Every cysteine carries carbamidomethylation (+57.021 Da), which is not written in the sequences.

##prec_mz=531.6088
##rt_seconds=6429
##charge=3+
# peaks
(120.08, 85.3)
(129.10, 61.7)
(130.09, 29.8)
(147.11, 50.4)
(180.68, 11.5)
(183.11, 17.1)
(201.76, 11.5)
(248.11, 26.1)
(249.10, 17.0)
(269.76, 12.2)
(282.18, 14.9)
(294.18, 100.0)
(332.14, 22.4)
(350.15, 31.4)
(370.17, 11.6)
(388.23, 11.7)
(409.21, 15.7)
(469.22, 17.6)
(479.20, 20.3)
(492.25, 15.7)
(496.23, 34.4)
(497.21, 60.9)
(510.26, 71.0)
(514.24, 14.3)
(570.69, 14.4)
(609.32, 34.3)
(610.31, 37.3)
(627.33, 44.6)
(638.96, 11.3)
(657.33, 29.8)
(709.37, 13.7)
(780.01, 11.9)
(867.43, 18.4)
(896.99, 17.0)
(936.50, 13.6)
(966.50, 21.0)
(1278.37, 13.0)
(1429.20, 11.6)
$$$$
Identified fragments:
y2: 294.18
immonium F: 120.08
y4: 510.26
y1-H2O: 129.10
b4: 497.21
y1: 147.11
b3: 350.15
y5: 657.33
y1-NH3: 130.09
b3-H2O: 332.14
y8-NH3: 966.50
b4-H2O: 479.20
y7-NH3: 867.43
a4: 469.22
b2: 249.10
y3: 409.21
y4-H2O: 492.25
b6: 709.37
b8: 936.50
Putative IDs:
  (pyro)-QHTFLVNLFTDFK: 99%
Formula: C77H109N17O20 | Theoretical neutral mass: 1591.8035 Da | Source protein: Eukaryotic translation initiation factor 3 subunit B (LOC113494682, A0A7E5VL21) | Protein positions: 135-147 | Species: Trichoplusia ni | Neutral mass: 1591.805 Da

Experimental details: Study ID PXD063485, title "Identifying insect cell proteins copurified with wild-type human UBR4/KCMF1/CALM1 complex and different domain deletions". The sample was sourced from Trichoplusia ni. Conditions of this sample: strain: High Five cells; material: purified recombinant human UBR4/KCMF1/CALM1 complex with copurified insect proteins; extract: HisTrap affinity and size-exclusion purification. The digesting enzyme was trypsin. For these measurements the instrument was Orbitrap Exploris 480 and fragmentation was done by HCD.